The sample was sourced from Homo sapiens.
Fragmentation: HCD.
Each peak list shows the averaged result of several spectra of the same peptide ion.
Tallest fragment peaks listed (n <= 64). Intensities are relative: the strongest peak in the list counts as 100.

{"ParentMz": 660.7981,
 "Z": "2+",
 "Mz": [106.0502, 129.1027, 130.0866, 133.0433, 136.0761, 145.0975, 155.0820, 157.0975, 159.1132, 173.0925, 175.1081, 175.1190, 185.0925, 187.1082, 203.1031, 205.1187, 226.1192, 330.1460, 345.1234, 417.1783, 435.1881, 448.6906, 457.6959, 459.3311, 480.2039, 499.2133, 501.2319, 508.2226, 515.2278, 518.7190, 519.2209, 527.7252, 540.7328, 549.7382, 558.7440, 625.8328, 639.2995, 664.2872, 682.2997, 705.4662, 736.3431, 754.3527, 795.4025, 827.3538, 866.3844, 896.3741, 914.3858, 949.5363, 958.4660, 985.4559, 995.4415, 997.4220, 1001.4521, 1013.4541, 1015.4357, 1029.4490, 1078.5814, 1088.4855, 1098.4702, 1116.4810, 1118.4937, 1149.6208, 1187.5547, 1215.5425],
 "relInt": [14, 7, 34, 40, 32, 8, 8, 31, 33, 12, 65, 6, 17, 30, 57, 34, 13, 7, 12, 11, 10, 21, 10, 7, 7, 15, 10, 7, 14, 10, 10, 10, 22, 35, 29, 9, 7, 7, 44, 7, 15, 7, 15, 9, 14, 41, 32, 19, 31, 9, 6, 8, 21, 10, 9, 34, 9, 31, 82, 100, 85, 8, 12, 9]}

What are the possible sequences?
TTC[+57.0215]YRPSYSVS (confident, 99%)

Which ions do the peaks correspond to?
y(1) +S (106.0502), y(2) +V (205.1187), y(6) (639.2995), y(7) +R (795.4025), y(8) +Y (958.4660), y(9) +C[+57.0215] (1118.4937), b(2) +TT (203.1031), b(5) +C[+57.0215]YR (682.2997), b(7) +PS (866.3844), b(8) +Y (1029.4490), b(8)(2+) (515.2278), b(9) +S (1116.4810), b(9)(2+) (558.7440), b(10) +V (1215.5425), y(2)-18 (187.1082), b(2)-18 (185.0925), b(3)-18 (345.1234), b(5)-18 (664.2872), b(9)-18 (1098.4702), b(9)-18(2+) (549.7382), a(2) (175.1081), a(8) (1001.4521), a(9) (1088.4855), a(10) (1187.5547), internal-PSYS (435.1881), internal-C[+57.0215]YR (480.2039), imm C(cam) (133.0433), imm Y (136.0761)

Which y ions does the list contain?
y1, y2, y6, y7, y8 and y9.

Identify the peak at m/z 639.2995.
m/z 639.2995 is due to y(6), that is, the last 6 residues (PSYSVS), charge 1+.